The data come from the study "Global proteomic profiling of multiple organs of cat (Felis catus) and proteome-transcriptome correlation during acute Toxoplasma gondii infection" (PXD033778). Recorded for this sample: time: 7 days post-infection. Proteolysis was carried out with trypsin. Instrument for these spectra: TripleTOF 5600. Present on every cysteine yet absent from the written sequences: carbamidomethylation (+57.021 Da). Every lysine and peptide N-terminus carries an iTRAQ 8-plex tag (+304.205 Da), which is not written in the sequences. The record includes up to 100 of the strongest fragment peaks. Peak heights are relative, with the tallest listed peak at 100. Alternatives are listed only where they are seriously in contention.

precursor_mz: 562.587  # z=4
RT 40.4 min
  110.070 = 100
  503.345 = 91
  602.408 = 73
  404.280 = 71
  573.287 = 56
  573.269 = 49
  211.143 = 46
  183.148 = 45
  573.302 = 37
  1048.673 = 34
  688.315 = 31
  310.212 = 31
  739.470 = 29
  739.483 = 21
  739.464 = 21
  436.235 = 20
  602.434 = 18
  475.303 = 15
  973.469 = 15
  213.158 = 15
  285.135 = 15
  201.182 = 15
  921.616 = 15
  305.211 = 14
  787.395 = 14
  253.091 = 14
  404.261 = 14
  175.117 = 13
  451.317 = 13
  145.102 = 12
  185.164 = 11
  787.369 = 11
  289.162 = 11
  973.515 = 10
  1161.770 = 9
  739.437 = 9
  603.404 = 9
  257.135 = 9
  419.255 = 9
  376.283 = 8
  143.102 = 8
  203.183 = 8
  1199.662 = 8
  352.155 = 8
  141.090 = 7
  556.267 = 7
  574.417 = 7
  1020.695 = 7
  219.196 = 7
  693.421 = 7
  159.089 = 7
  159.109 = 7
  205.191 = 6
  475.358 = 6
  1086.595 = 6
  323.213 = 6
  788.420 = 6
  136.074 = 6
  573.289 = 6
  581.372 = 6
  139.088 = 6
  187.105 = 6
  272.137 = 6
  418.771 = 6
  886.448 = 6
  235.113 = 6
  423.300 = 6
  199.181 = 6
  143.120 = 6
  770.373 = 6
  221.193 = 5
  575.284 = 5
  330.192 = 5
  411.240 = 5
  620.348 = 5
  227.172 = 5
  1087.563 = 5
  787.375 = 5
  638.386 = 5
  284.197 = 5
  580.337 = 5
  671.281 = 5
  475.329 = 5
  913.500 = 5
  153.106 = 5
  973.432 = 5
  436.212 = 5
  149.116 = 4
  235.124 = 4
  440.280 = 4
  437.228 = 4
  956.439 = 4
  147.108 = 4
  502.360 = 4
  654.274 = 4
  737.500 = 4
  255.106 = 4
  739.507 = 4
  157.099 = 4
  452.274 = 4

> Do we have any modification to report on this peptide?
No modifications to list.

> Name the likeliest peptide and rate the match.
* VVVHPLVLLSVVDHFNR [firm]

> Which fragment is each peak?
110.070: imm H; 175.117: y1; 183.148: PL-CO internal; 185.164: LV-CO internal; 187.105: SV internal; 199.181: LL-CO internal; 211.143: PL internal; 213.158: LV internal; 227.172: LL internal; 253.091: DH internal; 272.137: y2-NH3; 285.135: HF internal; 289.162: y2; 305.211: intact tag; 310.212: PLV internal; 376.283: a1; 404.280: b1; 418.771: b5++; 436.235: y3; 475.303: b6++; 475.358: a2; 503.345: b2; 556.267: y4-NH3; 573.289: y4; 574.417: a3; 602.408: b3; 671.281: y5-NH3; 688.315: y5; 739.483: b4; 787.375: y6; 886.448: y7; 973.469: y8; 1048.673: b7; 1161.770: b8; 1199.662: y10